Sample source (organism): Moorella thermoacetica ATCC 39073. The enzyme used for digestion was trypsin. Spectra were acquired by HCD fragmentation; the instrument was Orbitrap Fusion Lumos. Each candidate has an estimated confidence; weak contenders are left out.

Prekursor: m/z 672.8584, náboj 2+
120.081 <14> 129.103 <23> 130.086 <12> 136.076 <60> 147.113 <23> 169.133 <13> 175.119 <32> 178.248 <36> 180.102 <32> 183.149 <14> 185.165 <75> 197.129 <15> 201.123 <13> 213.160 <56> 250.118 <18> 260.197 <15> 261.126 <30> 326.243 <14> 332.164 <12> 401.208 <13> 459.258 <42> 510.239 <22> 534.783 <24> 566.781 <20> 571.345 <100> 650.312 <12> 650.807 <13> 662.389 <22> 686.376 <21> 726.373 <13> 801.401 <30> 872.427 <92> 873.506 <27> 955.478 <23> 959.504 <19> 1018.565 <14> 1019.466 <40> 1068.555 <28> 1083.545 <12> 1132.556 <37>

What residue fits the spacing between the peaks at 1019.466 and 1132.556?
gap=113.090; residue=leucine or isoleucine (L/I); residue mass=113.084

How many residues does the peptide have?
12 residues in total.

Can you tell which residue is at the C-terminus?
K (lysine).

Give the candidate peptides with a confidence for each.
LVLM[+15.9949]ADDPDVLK
Est. probability: 99%

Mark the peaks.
[(147.113, "y1 +K"), (260.197, "y2 +L"), (571.345, "y5 +PDV"), (686.376, "y6 +D"), (801.401, "y7 +D"), (401.208, "y7^2"), (872.427, "y8 +A"), (1019.466, "y9 +M[+15.9949]"), (510.239, "y9^2"), (1132.556, "y10 +L"), (566.781, "y10^2"), (213.160, "b2 +LV"), (326.243, "b3 +L"), (129.103, "y1-18"), (130.086, "y1-17"), (955.478, "y9-64"), (1068.555, "y10-64"), (534.783, "y10-64^2"), (185.165, "a2"), (261.126, "int. LM[+15.9949]"), (332.164, "int. LM[+15.9949]A")]

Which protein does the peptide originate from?
Corrinoid/iron-sulfur protein large subunit (acsC, Q07340), residues 158 to 169.

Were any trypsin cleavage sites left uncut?
Zero.